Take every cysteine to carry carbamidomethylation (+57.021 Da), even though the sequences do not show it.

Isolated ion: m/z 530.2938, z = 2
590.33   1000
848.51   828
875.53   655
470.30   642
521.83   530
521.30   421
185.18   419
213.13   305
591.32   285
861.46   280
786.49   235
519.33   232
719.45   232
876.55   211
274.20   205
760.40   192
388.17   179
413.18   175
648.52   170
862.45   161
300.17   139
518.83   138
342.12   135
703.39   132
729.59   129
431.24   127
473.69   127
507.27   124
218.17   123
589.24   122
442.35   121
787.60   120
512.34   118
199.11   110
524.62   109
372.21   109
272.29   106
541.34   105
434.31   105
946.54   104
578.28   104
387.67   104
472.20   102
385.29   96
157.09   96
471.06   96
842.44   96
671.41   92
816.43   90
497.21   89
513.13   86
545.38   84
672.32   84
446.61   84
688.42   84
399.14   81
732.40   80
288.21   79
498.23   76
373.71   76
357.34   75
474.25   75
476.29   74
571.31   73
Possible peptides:
#1 LADGIAMAVAK: 0.99
Mods: none | Formula: C46H82N12O14S | Precursor mass error: -6.0 ppm | Protein match: (d)CMP kinase (AB1Y20_000553, A0AB34K5P1) | Position in protein: 171-181 | Organism: Prymnesium parvum | Measured neutral mass: 1058.573 Da
Labelled peaks: 157.09 [a2], 185.18 [b2], 218.17 [y2], 300.17 [b3], 357.34 [b4], 388.17 [y4], 470.30 [b5], 474.25 [y10²⁺], 519.33 [y5], 521.30 [p-H2O²⁺], 541.34 [b6], 590.33 [y6], 591.32 [y6 13C], 703.39 [y7], 760.40 [y8], 842.44 [b9], 875.53 [y9], 876.55 [y9 13C], 946.54 [y10]

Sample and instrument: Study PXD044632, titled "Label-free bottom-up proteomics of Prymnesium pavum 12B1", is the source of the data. Sample: Prymnesium parvum. Sample conditions: strain: 12B1; material: lyophilized cell pellet; extract: tryptic peptides (urea/SDS lysate). Enzymatic digestion was performed using trypsin. Instrument: Orbitrap Fusion (fragmentation by CID). Low-resolution MS/MS; allow 0.5 m/z on fragment masses.